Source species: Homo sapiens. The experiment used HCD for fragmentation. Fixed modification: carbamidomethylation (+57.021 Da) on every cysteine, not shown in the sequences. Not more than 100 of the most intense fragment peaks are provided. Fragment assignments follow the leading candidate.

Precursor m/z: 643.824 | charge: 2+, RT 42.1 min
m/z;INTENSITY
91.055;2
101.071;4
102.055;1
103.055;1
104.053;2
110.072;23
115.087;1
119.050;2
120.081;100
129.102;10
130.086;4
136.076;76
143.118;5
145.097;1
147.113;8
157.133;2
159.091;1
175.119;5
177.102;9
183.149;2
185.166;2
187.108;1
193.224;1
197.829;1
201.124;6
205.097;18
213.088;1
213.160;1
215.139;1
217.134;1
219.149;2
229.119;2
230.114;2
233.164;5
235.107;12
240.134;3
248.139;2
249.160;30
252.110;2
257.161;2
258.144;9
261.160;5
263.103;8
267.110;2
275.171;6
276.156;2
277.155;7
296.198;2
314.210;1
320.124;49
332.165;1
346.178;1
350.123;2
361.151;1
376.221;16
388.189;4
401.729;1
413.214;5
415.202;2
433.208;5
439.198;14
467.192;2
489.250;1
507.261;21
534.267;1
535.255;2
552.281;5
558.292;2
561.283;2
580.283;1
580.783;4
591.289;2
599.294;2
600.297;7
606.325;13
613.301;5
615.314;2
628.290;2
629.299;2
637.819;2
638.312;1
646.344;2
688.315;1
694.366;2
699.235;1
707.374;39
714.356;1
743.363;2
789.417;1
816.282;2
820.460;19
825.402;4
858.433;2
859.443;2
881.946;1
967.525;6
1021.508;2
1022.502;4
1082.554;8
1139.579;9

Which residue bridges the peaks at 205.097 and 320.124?
The residue matching the gap of 115.027 is aspartate (D), residue mass 115.027.

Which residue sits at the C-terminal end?
Lysine (K)

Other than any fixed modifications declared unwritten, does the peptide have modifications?
No, there is none to report.

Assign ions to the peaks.
147.11: y1+; 275.17: y2+; 376.22: y3+; 507.26: y4+; 606.33: y5+; 707.37: y6+; 820.46: y7+; 967.53: y8+; 1082.55: y9+; 1139.58: y10+; 205.10: b2+; 320.12: b3+; 467.19: b4+; 129.10: y1-H2O+; 130.09: y1-NH3+; 257.16: y2-H2O+; 258.14: y2-NH3+; 489.25: y4-H2O+; 401.73: y7-H2O++; 561.28: y10-H2O++; 177.10: a2+; 439.20: a4+; 201.12: internal-TV; 215.14: internal-LT; 230.11: internal-TQ; 233.16: internal-FL-CO; 235.11: internal-DF-CO; 261.16: internal-FL; 263.10: internal-DF; 296.20: internal-LTV-H2O; 314.21: internal-LTV; 332.17: internal-TVM; 361.15: internal-MTQ; 433.21: internal-GDFL; 101.07: immonium Q; 104.05: immonium M; 120.08: immonium F

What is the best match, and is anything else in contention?
FGDFLTVMTQK (confident)